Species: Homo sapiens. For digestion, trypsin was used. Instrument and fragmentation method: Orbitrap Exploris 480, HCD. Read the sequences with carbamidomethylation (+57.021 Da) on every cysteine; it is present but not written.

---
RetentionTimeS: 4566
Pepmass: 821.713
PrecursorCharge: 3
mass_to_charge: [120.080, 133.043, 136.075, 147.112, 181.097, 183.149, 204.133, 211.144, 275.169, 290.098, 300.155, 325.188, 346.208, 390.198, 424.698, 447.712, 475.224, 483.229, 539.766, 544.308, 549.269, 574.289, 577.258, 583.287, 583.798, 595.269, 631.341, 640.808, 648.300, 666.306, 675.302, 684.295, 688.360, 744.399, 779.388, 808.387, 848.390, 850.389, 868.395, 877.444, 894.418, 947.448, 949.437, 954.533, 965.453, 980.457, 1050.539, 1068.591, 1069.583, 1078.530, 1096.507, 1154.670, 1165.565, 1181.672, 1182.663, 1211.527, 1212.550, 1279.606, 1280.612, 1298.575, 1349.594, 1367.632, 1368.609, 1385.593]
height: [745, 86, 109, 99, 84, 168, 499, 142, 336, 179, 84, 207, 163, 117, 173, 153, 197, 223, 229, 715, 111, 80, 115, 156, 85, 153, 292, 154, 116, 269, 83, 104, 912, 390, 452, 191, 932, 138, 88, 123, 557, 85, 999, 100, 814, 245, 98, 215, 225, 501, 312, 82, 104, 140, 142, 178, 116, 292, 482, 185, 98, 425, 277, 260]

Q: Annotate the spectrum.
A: [(147.112, "y1"), (204.133, "y2"), (275.169, "y3"), (346.208, "y4"), (544.308, "y6"), (631.341, "y7"), (688.360, "y8"), (848.390, "y9"), (424.698, "y9++"), (949.437, "y10"), (475.224, "y10++"), (1096.507, "y11"), (1211.527, "y12"), (1298.575, "y13"), (1385.593, "y14"), (211.144, "b2"), (595.269, "b6"), (666.306, "b7"), (779.388, "b8"), (894.418, "b9"), (965.453, "b10"), (1078.530, "b11"), (1165.565, "b12"), (1367.632, "b14"), (684.295, "y14-H2O++"), (577.258, "b6-H2O"), (648.300, "b7-H2O"), (947.448, "b10-H2O"), (183.149, "a2"), (1050.539, "a11"), (290.098, "internal-SSD"), (300.155, "internal-DAI"), (120.080, "Imm-F"), (133.043, "Imm-C(cam)")]

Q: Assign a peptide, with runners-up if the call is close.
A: {"PIGPDDAIDALSSDFTCGSPTAAGK": "confident"}

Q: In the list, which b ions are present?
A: b2, b6, b7, b8, b9, b10, b11, b12 and b14.

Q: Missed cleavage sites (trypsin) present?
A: Count: 0.